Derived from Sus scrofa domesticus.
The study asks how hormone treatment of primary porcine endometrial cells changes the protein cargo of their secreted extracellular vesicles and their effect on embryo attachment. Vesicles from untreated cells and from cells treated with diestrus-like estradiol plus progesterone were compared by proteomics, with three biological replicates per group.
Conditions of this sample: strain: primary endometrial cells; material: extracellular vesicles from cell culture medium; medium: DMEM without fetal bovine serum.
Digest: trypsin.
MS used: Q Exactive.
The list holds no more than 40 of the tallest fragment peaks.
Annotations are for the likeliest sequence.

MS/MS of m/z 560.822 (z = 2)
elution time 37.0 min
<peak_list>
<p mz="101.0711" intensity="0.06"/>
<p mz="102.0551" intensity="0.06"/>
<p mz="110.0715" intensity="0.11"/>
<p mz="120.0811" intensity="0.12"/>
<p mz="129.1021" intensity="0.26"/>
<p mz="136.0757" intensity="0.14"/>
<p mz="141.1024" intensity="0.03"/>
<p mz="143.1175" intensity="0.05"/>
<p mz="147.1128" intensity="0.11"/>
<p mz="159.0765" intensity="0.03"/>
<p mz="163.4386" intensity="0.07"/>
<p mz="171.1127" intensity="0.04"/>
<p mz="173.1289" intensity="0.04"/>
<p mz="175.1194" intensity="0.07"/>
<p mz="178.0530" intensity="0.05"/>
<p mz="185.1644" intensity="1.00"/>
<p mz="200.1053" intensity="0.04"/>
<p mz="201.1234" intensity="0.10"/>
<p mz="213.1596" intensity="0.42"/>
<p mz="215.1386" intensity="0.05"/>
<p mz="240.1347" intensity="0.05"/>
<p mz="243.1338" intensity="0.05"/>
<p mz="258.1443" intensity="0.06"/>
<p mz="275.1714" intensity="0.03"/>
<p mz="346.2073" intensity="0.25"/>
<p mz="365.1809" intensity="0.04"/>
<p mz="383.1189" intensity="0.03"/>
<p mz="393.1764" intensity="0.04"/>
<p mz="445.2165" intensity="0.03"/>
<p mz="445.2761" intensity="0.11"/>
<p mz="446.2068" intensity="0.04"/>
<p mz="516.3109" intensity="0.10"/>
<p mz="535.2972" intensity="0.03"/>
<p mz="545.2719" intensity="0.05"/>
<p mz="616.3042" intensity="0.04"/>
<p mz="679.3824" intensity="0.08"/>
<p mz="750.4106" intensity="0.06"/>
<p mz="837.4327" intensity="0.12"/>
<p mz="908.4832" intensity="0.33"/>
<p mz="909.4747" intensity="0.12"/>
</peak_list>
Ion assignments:
147.1128  y1
275.1714  y2
346.2073  y3
445.2761  y4
516.3109  y5
679.3824  y6
750.4106  y7
908.4832  y9
213.1596  b2
129.1021  y1-H2O
258.1443  y2-NH3
185.1644  a2
143.1175  int(VA-CO)
159.0765  int(AS)
171.1127  int(VA)
393.1764  int(ASAY)
101.0711  imm(Q)
136.0757  imm(Y)
Peptide: LVASAYAVAQK (prob. 99%)
Formula: C51H85N13O15
Calculated monoisotopic mass: 1119.6288 Da
Explained intensity: 70%
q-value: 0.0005
Neutral mass: 1119.629 Da